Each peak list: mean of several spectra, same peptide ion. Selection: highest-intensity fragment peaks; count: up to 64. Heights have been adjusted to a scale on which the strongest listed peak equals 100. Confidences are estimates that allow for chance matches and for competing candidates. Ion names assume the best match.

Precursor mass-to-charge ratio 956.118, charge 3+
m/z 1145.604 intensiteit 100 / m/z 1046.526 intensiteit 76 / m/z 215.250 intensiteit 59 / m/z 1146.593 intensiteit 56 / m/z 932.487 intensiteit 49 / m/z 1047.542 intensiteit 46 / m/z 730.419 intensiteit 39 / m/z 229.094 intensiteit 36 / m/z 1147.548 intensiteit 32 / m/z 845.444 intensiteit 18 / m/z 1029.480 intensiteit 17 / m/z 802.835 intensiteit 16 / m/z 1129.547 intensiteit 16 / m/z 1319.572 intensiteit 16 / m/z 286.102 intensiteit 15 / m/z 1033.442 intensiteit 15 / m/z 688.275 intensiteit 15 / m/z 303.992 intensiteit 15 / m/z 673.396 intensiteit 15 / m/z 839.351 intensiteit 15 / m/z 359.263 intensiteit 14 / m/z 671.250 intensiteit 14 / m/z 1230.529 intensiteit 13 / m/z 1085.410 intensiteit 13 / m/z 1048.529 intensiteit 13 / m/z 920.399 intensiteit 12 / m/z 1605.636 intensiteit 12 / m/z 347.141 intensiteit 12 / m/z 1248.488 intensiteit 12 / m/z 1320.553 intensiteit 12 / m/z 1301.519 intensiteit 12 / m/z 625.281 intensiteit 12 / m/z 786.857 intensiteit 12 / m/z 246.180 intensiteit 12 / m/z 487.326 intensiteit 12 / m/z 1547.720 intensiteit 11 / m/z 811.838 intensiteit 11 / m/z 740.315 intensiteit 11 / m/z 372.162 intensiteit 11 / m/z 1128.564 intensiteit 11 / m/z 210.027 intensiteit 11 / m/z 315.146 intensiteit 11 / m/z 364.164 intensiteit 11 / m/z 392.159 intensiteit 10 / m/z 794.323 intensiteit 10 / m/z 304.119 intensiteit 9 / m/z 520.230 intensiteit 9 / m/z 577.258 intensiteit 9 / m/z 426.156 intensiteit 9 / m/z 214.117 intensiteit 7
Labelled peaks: 246.180 = y2; 359.263 = y3; 487.326 = y4; 673.396 = y5; 730.419 = y6; 845.444 = y7; 932.487 = y8; 1046.526 = y9; 1145.604 = y10; 1547.720 = y14; 229.094 = b3; 392.159 = b4; 520.230 = b5; 1033.442 = b9; 1319.572 = b13; 811.838 = b16++; 1029.480 = y9-NH3; 1128.564 = y10-NH3; 1230.529 = b12-H2O; 1301.519 = b13-H2O; 1605.636 = b16-NH3; 802.835 = b16-H2O++; 364.164 = a4; 214.117 = int(VN); 315.146 = int(WQ); 372.162 = int(GWQ); 1047.542 = y9 isotope; 1048.529 = y9 2nd isotope; 1146.593 = y10 isotope
Suggested sequence: NGGYQYVHNGGTASDTVVNSDGWQIVK, probability 99%
Chemical formula: C124H184N36O43
Calculated mass: 2865.3318 Da
Bonds covered: 15 of 26
Protein's organism: Escherichia coli
Stretches of unproven order: N1-G3, Y6-N9, G10-A13, S14-T16, V26-K27

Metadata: The sample material stems from Escherichia coli. Method used for fragmentation: HCD.